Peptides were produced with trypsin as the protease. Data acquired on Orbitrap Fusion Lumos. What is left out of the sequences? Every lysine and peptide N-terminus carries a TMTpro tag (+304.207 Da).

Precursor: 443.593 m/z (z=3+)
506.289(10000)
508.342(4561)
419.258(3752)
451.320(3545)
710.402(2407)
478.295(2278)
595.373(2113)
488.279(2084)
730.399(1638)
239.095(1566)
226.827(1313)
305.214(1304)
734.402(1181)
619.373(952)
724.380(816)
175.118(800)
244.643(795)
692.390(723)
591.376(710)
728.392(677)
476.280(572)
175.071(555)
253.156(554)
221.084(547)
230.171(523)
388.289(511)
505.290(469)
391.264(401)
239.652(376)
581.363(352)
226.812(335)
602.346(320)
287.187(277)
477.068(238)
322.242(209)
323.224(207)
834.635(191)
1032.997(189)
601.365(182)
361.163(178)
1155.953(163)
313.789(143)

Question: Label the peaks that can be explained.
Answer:
- y1+ +K, 451.320
- y2+ +G, 508.342
- y3+ +S, 595.373
- y4+ +D, 710.402
- b1+ +N, 419.258
- b2+ +S, 506.289
- b3+ +L, 619.373
- b4+ +D, 734.402
- y4-H2O+, 692.390
- b2-H2O+, 488.279
- b3-H2O+, 601.365
- b3-NH3+, 602.346
- a1+, 391.264
- a2+, 478.295
- a3+, 591.376
- whole tag, 305.214

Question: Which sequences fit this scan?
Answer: NSLDSGK (prob. 0.99)

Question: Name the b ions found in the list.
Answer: b1, b2, b3 and b4.

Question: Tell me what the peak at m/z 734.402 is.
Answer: m/z 734.402 represents b4+, namely the first 4 residues (NSLD), charge 1+.